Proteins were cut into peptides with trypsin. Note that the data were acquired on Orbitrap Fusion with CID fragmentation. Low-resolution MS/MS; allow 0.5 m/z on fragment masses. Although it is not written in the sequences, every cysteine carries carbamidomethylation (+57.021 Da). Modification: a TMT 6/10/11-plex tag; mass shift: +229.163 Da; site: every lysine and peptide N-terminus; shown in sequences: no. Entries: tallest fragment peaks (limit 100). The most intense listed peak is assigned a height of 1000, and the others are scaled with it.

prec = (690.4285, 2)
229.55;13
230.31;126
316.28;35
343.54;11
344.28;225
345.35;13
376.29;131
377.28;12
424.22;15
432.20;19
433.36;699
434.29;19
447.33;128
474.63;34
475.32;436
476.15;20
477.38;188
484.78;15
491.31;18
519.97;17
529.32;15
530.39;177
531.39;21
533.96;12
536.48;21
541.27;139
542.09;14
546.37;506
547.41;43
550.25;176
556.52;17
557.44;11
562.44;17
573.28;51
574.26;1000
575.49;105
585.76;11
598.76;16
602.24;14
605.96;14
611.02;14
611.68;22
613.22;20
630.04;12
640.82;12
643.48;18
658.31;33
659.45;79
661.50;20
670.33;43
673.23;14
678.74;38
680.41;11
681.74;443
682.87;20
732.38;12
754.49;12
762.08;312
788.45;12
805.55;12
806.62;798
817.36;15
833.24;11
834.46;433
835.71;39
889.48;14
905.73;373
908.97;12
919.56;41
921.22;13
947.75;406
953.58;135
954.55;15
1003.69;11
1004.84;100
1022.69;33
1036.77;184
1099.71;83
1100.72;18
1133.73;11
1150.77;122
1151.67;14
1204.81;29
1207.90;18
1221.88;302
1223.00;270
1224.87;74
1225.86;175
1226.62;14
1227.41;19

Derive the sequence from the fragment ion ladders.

The precursor at m/z 690.4285 with charge 2+ has a neutral mass of 1378.842 Da.

y-ion ladder, read starting at the C-terminus, from H2O plus a proton (19.018):
y1 376.29: +357.27 = K(+229.16)
y2 433.36: +57.07 = G
y? 806.62: +373.26 = a stretch that the mass alone does not identify
y? 905.73: +99.11 = V
y? 1036.77: +131.04 = M
Last y ion to whole peptide (MH+): 343.08 = N with the terminal +229.16

With a proton (1.007) as the starting point, the b ladder from the N-terminus reads:
b1 344.28: +343.27 = N with the terminal +229.16
b2 475.32: +131.04 = M
b3 574.26: +98.94 = V
b5 834.46: +260.20 = perhaps E + M, or F + L/I, or L/I + M(+15.99), or P + Y (order unknown)
b6 947.75: +113.29 = L/I
b7 1004.84: +57.09 = G
The gap from the last b ion to the whole peptide (MH+, less water) is 357.00, which corresponds to K(+229.16)

Result: NMV[260.20]LGK, incomplete where a mass is shown. Mass does not tell L from I, so L stands for either.

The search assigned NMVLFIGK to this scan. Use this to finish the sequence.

LF weighs 260.152, for the gap of 260.20.
Peptide mass: 1378.841 Da (calculated).

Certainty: 99%
Assignments: 574.26 [b3] | 806.62 [y5] | 433.36 [y2] | 546.37 [y3 or a3] | 681.74 [prec-H2O++] | 475.32 [b2] | 834.46 [b5] | 947.75 [b6] | 905.73 [y6] | 344.28 [b1] | 1036.77 [y7] | 376.29 [y1] | 447.33 [a2] | 1004.84 [b7] | 659.45 [a4] | 670.33 [b4-NH3] | 919.56 [a6] | 316.28 [a1] | 476.15 [b2 iso1] | 434.29 [y2 iso1] | 377.28 [y1 iso1]